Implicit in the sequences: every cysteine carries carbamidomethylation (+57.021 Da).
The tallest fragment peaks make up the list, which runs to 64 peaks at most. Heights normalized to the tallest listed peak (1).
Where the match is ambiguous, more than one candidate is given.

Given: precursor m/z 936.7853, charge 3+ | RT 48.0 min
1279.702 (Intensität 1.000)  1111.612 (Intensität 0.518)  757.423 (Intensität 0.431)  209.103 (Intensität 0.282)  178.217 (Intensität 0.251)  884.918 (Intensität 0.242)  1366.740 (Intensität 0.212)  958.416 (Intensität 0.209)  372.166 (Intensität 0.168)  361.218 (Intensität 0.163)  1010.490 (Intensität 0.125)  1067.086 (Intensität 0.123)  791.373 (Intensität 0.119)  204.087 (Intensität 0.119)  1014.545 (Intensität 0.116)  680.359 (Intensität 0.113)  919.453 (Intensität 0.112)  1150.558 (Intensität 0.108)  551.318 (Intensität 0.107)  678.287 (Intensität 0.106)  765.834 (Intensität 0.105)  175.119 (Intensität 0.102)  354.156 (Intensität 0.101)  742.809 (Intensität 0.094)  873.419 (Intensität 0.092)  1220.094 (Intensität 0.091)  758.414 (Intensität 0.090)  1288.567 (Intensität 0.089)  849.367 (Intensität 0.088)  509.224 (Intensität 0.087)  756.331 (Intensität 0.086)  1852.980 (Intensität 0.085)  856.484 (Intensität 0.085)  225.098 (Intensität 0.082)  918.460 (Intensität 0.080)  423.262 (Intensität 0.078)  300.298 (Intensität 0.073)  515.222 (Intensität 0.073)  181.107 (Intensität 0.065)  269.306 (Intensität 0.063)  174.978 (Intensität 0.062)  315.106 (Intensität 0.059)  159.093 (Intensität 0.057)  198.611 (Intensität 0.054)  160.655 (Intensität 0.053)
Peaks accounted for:
| m/z | ion |
|---|---|
| 175.119 | y1 |
| 361.218 | y3 |
| 757.423 | y7 |
| 856.484 | y8 |
| 1014.545 | y10 |
| 1111.612 | y11 |
| 1279.702 | y13 |
| 1366.740 | y14 |
| 1150.558 | y22²⁺ |
| 209.103 | b2 |
| 372.166 | b3 |
| 509.224 | b4 |
| 958.416 | b8 |
| 849.367 | b15²⁺ |
| 354.156 | b3-H2O |
| 756.331 | b13-H2O²⁺ |
| 181.107 | a2 |
| 225.098 | SH internal |
Candidates: {"HAYHTYGQPYSHSPAPSAVPALDSVR": "90%"}
Elemental formula: C126H182N36O38
Calculated monoisotopic mass: 2807.3416 Da
Matched intensity: 59%
Bonds covered: 12 of 25
From protein: WD repeat-containing protein 81 (WDR81, Q562E7)
Organism: Homo sapiens

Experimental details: The biological material was derived from Homo sapiens. The sample: material: retinal pigment epithelium, organelle-enriched fraction; clinical group: early AMD (Minnesota Grading System stage 2). Digested with trypsin. Data acquired on Orbitrap Fusion Lumos.